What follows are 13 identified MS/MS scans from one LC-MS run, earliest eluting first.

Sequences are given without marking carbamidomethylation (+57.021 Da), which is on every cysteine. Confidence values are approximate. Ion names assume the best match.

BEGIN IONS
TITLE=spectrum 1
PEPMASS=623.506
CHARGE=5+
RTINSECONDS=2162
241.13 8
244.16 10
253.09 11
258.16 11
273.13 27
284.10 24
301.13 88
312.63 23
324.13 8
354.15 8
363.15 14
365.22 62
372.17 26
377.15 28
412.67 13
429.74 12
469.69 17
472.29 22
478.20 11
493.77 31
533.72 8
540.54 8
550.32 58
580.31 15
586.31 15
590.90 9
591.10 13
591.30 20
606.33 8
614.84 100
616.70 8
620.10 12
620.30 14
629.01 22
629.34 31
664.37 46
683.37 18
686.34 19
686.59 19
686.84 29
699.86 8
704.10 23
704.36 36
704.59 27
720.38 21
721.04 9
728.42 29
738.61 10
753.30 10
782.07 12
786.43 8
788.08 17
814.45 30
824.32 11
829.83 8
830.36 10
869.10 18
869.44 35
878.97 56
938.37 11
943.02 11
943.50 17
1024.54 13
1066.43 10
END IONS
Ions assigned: 472.29 = y4 | 365.22 = y6^2+ | 429.74 = y7^2+ | 493.77 = y8^2+ | 550.32 = y9^2+ | 614.84 = y10^2+ | 664.37 = y11^2+ | 728.42 = y12^2+ | 814.45 = y14^2+ | 878.97 = y15^2+ | 586.31 = y15^3+ | 943.02 = y16^2+ | 629.01 = y16^3+ | 1024.54 = y17^2+ | 683.37 = y17^3+ | 869.10 = y22^3+ | 590.90 = y25^5+ | 301.13 = b2 | 372.17 = b3 | 312.63 = b5^2+ | 753.30 = b6 | 377.15 = b6^2+ | 824.32 = b7 | 412.67 = b7^2+ | 938.37 = b8 | 469.69 = b8^2+ | 1066.43 = b9 | 533.72 = b9^2+ | 606.33 = y10-17^2+ | 354.15 = b3-18 | 273.13 = a2 | 620.10 = prec-17^5+ | 253.09 = int. HD | 324.13 = int. AHD | 591.10 = y25^5+ 13C | 591.30 = y25^5+ 13C2 | 620.30 = prec-17^5+ 13C | 629.34 = y16^3+ 13C | 869.44 = y22^3+ 13C
Likeliest peptide: YHAHDEANQYKEGDKVEIQETRPLSR
Match confidence: 99%

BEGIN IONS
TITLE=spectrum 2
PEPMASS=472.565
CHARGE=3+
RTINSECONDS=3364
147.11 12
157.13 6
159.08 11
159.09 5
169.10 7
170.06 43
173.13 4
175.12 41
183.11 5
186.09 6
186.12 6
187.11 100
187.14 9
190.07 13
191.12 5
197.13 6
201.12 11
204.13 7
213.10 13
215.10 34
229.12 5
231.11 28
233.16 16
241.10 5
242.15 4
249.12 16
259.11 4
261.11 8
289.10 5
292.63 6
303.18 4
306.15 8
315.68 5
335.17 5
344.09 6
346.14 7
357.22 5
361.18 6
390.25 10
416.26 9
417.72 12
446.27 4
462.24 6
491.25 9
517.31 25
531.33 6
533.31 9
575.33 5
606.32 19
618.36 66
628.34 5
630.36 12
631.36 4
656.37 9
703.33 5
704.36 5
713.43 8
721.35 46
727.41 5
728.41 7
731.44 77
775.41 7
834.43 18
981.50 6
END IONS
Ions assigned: 175.12 = y1 | 390.25 = y3 | 606.32 = y5 | 721.35 = y6 | 361.18 = y6^2+ | 834.43 = y7 | 417.72 = y7^2+ | 981.50 = y8 | 491.25 = y8^2+ | 703.33 = y6-18 | 259.11 = b2-18 | 346.14 = b3-18 | 249.12 = a2 | 306.15 = int. FSA
Likeliest peptide: EFSAFIDSESKR
Match confidence: 99%
Probable co-eluting peptide: DVLTTLQR, 2+, precursor 473.27. Ions: 215.10 = b2 | 303.18 = y2 | 416.26 = y3 | 517.31 = y4 | 618.36 = y5 | 731.44 = y6

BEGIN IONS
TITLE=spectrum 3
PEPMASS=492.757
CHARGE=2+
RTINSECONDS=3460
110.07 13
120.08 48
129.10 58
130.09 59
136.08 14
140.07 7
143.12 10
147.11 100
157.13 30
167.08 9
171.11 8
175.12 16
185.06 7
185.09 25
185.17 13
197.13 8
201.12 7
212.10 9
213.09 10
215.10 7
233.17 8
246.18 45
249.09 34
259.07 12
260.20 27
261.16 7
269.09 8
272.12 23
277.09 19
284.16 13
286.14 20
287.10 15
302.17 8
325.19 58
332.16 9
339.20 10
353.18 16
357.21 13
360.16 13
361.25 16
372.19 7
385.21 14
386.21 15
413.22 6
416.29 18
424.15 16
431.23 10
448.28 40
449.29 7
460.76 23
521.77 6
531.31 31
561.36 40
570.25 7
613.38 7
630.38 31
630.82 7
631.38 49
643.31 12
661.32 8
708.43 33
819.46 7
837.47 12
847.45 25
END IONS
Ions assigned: 147.11 = y1 | 260.20 = y2 | 361.25 = y3 | 448.28 = y4 | 561.36 = y5 | 708.43 = y6 | 837.47 = y7 | 277.09 = b2 | 424.15 = b3 | 129.10 = y1-18 | 130.09 = y1-17 | 819.46 = y7-18 | 213.09 = b2-64 | 259.07 = b2-18 | 360.16 = b3-64 | 661.32 = b6-64 | 249.09 = a2 | 460.76 = prec-64^2+ | 284.16 = int. LST-18 | 302.17 = int. LST | 120.08 = imm(F)
Likeliest peptide: M(ox)EFLSTIK
Match confidence: 99%

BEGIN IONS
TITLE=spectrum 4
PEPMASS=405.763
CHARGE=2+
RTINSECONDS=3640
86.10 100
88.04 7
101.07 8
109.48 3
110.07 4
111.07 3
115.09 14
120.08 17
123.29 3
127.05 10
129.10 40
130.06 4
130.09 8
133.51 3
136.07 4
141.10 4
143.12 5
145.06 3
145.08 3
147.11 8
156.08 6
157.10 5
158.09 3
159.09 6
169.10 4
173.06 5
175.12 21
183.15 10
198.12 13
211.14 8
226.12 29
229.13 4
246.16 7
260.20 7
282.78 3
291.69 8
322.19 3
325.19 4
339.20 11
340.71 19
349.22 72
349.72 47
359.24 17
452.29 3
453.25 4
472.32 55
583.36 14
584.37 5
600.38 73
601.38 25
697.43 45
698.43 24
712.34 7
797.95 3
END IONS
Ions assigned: 175.12 = y1 | 246.16 = y2 | 359.24 = y3 | 472.32 = y4 | 600.38 = y5 | 697.43 = y6 | 349.22 = y6^2+ | 211.14 = b2 | 339.20 = b3 | 452.29 = b4 | 158.09 = y1-17 | 229.13 = y2-17 | 583.36 = y5-17 | 340.71 = y6-17^2+ | 183.15 = a2 | 198.12 = int. PQ-28 | 226.12 = int. PQ | 86.10 = imm(L/I) | 101.07 = imm(Q)
Likeliest peptide: IPQLLAR
Match confidence: 99%

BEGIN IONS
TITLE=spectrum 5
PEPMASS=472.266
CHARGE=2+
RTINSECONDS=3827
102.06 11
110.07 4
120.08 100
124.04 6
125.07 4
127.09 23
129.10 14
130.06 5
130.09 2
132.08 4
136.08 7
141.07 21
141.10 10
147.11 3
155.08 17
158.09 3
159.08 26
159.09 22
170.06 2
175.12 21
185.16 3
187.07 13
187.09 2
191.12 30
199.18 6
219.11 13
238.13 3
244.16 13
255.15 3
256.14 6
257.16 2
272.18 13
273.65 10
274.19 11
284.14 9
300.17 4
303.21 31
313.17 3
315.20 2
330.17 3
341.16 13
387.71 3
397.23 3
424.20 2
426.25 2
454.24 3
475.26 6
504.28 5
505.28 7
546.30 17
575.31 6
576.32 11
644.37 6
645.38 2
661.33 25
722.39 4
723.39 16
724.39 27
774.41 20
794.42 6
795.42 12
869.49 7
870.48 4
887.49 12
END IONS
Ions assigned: 147.11 = y1 | 244.16 = y2 | 315.20 = y3 | 644.37 = y6 | 300.17 = b2 | 129.10 = y1-18 | 130.09 = y1-17 | 272.18 = a2 | 102.06 = imm(E) | 159.09 = imm(W)
Likeliest peptide: LWSELAPK
Match confidence: 90%
Probable co-eluting peptide: GEGPWLIDAGDKR, 3+, precursor 471.91. Ions: 175.12 = y1 | 187.07 = b2 | 303.21 = y2 | 475.26 = y4 | 546.30 = y5 | 661.33 = y6 | 774.41 = y7 | 887.49 = y8

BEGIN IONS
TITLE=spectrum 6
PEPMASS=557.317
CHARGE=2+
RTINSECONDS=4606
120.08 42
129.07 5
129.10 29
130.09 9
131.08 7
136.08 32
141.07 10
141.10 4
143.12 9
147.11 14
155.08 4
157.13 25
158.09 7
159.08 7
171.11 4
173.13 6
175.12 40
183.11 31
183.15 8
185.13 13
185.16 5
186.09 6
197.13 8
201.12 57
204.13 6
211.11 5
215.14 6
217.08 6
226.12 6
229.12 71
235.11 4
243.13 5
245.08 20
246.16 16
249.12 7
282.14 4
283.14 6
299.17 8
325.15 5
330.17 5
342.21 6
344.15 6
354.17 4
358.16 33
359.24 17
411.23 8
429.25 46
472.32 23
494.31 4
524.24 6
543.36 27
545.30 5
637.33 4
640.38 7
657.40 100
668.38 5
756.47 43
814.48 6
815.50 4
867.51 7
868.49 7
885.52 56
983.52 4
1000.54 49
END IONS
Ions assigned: 175.12 = y1 | 246.16 = y2 | 359.24 = y3 | 472.32 = y4 | 543.36 = y5 | 657.40 = y6 | 756.47 = y7 | 885.52 = y8 | 1000.54 = y9 | 229.12 = b2 | 358.16 = b3 | 158.09 = y1-17 | 342.21 = y3-17 | 640.38 = y6-17 | 867.51 = y8-18 | 983.52 = y9-17 | 211.11 = b2-18 | 201.12 = a2 | 330.17 = a3 | 157.13 = int. AL-28 | 185.13 = int. AL | 186.09 = int. NA | 217.08 = int. DE-28 | 245.08 = int. DE | 299.17 = int. NAL | 344.15 = int. DEV
Likeliest peptide: LDEVNALLAR
Match confidence: 99%

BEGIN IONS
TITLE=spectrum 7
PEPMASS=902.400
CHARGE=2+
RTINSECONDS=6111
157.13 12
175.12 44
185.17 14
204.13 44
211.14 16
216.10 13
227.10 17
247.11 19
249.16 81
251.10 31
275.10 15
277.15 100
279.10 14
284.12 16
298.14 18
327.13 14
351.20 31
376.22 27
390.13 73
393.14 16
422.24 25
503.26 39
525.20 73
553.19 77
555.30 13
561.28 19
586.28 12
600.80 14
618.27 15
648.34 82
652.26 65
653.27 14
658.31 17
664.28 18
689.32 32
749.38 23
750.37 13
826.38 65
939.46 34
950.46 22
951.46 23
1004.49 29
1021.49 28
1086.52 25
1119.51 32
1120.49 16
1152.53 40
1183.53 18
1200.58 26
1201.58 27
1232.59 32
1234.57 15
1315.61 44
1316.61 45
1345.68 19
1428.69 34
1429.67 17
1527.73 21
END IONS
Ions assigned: 204.13 = y2 | 351.20 = y3 | 422.24 = y4 | 648.34 = y6 | 749.38 = y7 | 950.46 = y9 | 1021.49 = y10 | 1152.53 = y11 | 275.10 = b2 | 390.13 = b3 | 553.19 = b4 | 652.26 = b5 | 1234.57 = y12-17 | 247.11 = a2 | 525.20 = a4 | 298.14 = int. PEA | 951.46 = y9 13C
Likeliest peptide: (pyro)-QYDYVMANSTPEAFGK
Match confidence: 99%

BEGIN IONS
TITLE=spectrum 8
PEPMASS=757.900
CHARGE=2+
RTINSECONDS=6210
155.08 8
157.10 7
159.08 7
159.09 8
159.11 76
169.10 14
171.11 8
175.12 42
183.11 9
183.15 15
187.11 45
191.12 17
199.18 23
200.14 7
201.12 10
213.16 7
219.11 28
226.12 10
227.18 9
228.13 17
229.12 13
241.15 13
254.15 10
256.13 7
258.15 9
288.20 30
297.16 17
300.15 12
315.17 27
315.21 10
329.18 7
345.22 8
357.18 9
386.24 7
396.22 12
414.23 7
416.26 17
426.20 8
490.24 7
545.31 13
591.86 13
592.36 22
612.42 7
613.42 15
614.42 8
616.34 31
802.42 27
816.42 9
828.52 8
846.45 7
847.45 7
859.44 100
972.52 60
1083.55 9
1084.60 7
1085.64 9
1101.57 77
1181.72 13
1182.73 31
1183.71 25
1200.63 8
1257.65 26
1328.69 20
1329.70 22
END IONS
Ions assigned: 175.12 = y1 | 288.20 = y2 | 345.22 = y3 | 416.26 = y4 | 545.31 = y5 | 616.34 = y6 | 802.42 = y7 | 859.44 = y8 | 972.52 = y9 | 1101.57 = y10 | 1200.63 = y11 | 1257.65 = y12 | 1328.69 = y13 | 187.11 = b2 | 258.15 = b3 | 315.17 = b4 | 414.23 = b5 | 1083.55 = y10-18 | 169.10 = b2-18 | 297.16 = b4-18 | 396.22 = b5-18 | 159.11 = a2 | 157.10 = int. GV | 171.11 = int. VA | 201.12 = int. VE-28 | 228.13 = int. VAG | 229.12 = int. VE | 300.15 = int. ELG | 357.18 = int. AGVE | 1329.70 = y13 13C
Likeliest peptide: SVAGVELGWAEAGIR
Match confidence: 99%

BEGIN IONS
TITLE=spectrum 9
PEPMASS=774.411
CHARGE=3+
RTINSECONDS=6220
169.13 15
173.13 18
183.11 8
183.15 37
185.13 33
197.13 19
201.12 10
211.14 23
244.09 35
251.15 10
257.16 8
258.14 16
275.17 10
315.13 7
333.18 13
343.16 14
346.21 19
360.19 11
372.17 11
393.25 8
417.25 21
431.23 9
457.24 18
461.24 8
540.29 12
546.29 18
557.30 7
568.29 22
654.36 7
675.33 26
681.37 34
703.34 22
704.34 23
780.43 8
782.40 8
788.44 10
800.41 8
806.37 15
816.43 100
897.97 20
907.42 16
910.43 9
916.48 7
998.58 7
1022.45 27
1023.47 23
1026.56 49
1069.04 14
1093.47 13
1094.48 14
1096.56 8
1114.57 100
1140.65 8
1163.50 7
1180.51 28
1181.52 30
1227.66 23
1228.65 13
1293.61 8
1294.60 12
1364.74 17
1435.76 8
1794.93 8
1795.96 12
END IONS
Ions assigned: 333.18 = y3 | 461.24 = y4 | 916.48 = y8 | 1114.57 = y10 | 1227.66 = y11 | 1364.74 = y12 | 1435.76 = y13 | 1794.93 = y16 | 897.97 = y16^2+ | 1069.04 = y20^2+ | 185.13 = b2 | 258.14 = y2-18 | 1096.56 = y10-18 | 244.09 = int. GGE | 315.13 = int. EQG | 343.16 = int. GGEV | 360.19 = int. PVY | 372.17 = int. YAH | 431.23 = int. PVYA | 681.37 = int. PVYAHL
Likeliest peptide: ALGGEVPVYAHLPTVLNEQGEK
Match confidence: 90%

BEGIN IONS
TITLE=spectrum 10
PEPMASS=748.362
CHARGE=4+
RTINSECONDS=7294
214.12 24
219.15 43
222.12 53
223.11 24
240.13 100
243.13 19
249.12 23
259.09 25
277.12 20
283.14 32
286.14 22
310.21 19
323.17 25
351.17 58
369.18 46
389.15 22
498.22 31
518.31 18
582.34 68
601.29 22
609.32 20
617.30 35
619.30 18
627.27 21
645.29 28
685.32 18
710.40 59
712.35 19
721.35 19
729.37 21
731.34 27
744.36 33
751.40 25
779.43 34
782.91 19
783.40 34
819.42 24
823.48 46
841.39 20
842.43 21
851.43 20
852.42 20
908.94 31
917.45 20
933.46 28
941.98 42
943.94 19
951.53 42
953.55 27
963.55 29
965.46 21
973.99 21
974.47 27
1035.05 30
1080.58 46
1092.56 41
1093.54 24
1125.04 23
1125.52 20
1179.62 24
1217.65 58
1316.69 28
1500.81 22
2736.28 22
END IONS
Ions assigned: 582.34 = y4 | 710.40 = y5 | 823.48 = y6 | 951.53 = y7 | 1080.58 = y8 | 1217.65 = y9 | 609.32 = y9^2+ | 1316.69 = y10 | 782.91 = y12^2+ | 851.43 = y13^2+ | 973.99 = y15^2+ | 240.13 = b2 | 369.18 = b3 | 498.22 = b4 | 645.29 = b5 | 744.36 = b6 | 842.43 = y13-18^2+ | 941.98 = y15-64^2+ | 965.46 = y15-17^2+ | 222.12 = b2-18 | 223.11 = b2-17 | 351.17 = b3-18 | 627.27 = b5-18 | 841.39 = b7-17 | 214.12 = int. VN | 249.12 = int. EF-28 | 259.09 = int. EE | 277.12 = int. EF
Likeliest peptide: (pyro)-QKEEFVNSVMNHTM(ox)VHEQLQFFLR
Match confidence: 95%

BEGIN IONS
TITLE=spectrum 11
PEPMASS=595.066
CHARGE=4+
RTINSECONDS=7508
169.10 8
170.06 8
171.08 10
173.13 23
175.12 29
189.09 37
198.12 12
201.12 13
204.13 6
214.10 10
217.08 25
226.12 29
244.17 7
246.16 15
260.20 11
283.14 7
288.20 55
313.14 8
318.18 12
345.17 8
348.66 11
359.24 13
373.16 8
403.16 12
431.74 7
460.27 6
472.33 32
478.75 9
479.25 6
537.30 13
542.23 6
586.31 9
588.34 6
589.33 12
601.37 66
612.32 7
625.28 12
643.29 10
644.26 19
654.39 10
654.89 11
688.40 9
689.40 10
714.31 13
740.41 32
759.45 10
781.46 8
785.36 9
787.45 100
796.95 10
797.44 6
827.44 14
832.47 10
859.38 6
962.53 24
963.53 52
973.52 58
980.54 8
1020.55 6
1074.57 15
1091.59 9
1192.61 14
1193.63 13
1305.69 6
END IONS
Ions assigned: 175.12 = y1 | 288.20 = y2 | 781.46 = y7 | 654.39 = y11^2+ | 740.41 = y13^2+ | 796.95 = y14^2+ | 832.47 = y15^2+ | 542.23 = b5 | 643.29 = b6 | 714.31 = b7 | 785.36 = b8 | 460.27 = y8-18^2+ | 625.28 = b6-18 | 313.14 = b6-18^2+ | 348.66 = b7-18^2+ | 654.89 = y11^2+ 13C
Likeliest peptide: HGEAFTAALGDAWLRPAPLDLR
Match confidence: 90%
Probable co-eluting peptide: SEWWELLAR, 2+, precursor 595.30. Ions: 217.08 = b2 | 246.16 = y2 | 359.24 = y3 | 403.16 = b3 | 472.33 = y4 | 601.37 = y5 | 787.45 = y6 | 973.52 = y7

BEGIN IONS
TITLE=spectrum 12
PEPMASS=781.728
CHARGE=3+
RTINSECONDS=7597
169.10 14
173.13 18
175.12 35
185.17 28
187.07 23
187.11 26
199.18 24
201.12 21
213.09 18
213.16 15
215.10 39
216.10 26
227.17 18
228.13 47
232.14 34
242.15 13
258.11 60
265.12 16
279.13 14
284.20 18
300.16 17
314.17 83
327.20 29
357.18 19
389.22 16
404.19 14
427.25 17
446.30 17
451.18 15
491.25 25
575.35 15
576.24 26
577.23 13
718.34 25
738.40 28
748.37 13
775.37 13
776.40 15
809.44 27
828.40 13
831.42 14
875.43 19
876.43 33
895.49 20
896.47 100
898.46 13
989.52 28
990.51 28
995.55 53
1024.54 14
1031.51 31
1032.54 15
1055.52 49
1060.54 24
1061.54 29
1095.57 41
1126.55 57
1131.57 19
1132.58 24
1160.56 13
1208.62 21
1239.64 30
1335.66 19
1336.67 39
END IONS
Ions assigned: 446.30 = y4 | 575.35 = y5 | 738.40 = y6 | 809.44 = y7 | 896.47 = y8 | 995.55 = y9 | 215.10 = b2 | 314.17 = b3 | 427.25 = b4 | 187.11 = a2 | 491.25 = int. DVIY
Likeliest peptide: VDVIYTNTDNNVVSAYESLVK
Match confidence: 90%

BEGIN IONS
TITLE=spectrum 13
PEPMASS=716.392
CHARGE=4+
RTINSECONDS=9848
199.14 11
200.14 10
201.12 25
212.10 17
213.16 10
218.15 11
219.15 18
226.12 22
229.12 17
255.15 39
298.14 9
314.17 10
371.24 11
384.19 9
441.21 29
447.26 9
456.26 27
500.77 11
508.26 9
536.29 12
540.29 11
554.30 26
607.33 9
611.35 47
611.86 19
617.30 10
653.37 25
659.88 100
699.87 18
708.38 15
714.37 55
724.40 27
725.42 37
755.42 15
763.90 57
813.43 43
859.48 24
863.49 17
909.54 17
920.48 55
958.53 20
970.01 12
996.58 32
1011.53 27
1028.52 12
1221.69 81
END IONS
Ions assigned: 255.15 = y2 | 384.19 = y3 | 441.21 = y4 | 554.30 = y5 | 653.37 = y6 | 724.40 = y7 | 199.14 = b2 | 508.26 = b5 | 714.37 = b14^2+ | 763.90 = b15^2+ | 813.43 = b16^2+ | 920.48 = b18^2+ | 970.01 = b19^2+ | 212.10 = y4-18^2+ | 536.29 = y5-18 | 659.88 = y13-18^2+ | 1011.53 = b20-18^2+ | 201.12 = int. VT | 213.16 = int. VL | 314.17 = int. DVV
Likeliest peptide: VVGDHPVSVALHTDVVVDVTVAVLGEHV
Match confidence: 90%

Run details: The specimen is from Cupriavidus metallidurans CH34. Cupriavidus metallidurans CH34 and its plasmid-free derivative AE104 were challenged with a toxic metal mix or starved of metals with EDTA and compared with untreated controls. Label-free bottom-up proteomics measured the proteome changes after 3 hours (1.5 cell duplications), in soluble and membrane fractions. The proteins underwent trypsin digestion. Fragment spectra were generated by HCD and measured on Orbitrap Exploris 480.